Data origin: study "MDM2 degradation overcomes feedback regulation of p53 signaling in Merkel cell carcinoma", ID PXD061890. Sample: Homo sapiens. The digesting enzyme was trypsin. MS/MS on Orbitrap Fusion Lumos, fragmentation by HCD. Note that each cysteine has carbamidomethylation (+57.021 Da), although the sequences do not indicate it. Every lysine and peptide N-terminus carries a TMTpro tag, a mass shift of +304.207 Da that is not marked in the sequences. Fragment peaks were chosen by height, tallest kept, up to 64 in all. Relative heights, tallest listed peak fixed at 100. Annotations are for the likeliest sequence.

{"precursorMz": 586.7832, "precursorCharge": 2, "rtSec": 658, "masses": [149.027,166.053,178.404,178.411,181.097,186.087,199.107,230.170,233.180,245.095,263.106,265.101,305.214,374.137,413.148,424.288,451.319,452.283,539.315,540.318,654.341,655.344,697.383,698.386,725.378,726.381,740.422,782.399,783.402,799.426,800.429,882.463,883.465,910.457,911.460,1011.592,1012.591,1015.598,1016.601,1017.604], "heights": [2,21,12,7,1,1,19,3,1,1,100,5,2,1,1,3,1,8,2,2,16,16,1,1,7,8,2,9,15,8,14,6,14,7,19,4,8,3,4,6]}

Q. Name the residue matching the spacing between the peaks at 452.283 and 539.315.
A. They sit 87.032 apart, and that matches serine (S) (residue mass 87.032).

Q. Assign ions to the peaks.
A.
ion	m/z
y_1 +M[Oxidation]	166.05
y_2 +P	263.11
b_1 +F	452.28
b_2 +S	539.32
b_3 +D	654.34
b_4 +A	725.38
b_5 +G	782.40
b_6 +Q	910.46
y_2-CH4SO	199.11
y_2-H2O	245.10
y_3-NH3	374.14
a_1	424.29
a_4	697.38
a_6	882.46
internal GQ	186.09
intact tag	305.21

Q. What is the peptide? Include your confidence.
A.
1) FSDAGQPM[Oxidation] | 99%

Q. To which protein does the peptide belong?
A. Nucleosome assembly protein 1-like 1 (NAP1L1, P55209), residues 203 to 210.

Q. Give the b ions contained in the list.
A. b1, b2, b3, b4, b5 and b6.

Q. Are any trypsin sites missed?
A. No site was missed.